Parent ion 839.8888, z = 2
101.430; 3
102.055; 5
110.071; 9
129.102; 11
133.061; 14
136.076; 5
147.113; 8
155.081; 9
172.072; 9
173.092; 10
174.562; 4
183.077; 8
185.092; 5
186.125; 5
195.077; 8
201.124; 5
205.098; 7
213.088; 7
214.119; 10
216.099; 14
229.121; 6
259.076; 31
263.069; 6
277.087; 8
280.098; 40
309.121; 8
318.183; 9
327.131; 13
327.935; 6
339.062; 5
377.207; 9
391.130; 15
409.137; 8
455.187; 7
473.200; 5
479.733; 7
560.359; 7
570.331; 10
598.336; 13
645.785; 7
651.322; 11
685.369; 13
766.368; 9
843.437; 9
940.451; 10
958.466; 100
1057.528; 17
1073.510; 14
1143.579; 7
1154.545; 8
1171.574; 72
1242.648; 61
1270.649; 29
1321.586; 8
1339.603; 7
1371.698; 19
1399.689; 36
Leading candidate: DLRNVSTGDVNVEM[+15.9949]N
Est. probability: 99%
Modifications: oxidation on M14; Calculated mass: 1677.7628 Da; Explained intensity: 70%; Bonds covered: 10 of 14; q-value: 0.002; From protein: Keratin, type I cytoskeletal 10 (KRT10, P13645); Protein's organism: Homo sapiens; Cleavage: one end was not made by the enzyme
Labelled peaks: 102.055 (Imm-E); 133.061 (y1+); 186.125 (internal-NV-CO); 201.124 (a2+); 214.119 (internal-NV); 216.099 (y2-CH4SO+); 229.121 (b2+); 259.076 (internal-EM[+15.9949]-H2O); 263.069 (y2-NH3+); 277.087 (internal-EM[+15.9949]); 280.098 (y2+); 391.130 (y3-H2O+); 409.137 (y3+); 479.733 (b9++); 598.336 (b5+); 685.369 (b6+); 843.437 (b8+); 940.451 (b9-H2O+); 958.466 (b9+); 1057.528 (b10+); 1143.579 (a11+); 1154.545 (b11-NH3+); 1171.574 (b11+); 1242.648 (a12+); 1270.649 (b12+); 1371.698 (a13+); 1399.689 (b13+)

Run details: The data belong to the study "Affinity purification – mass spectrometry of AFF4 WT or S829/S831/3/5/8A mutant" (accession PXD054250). Organism(s): Homo sapiens. Peptides were produced with trypsin as the protease. Recorded on Orbitrap Fusion Lumos. These are deconvoluted peaks, so an ion of higher charge, the precursor included, can appear at its 1+ m/z.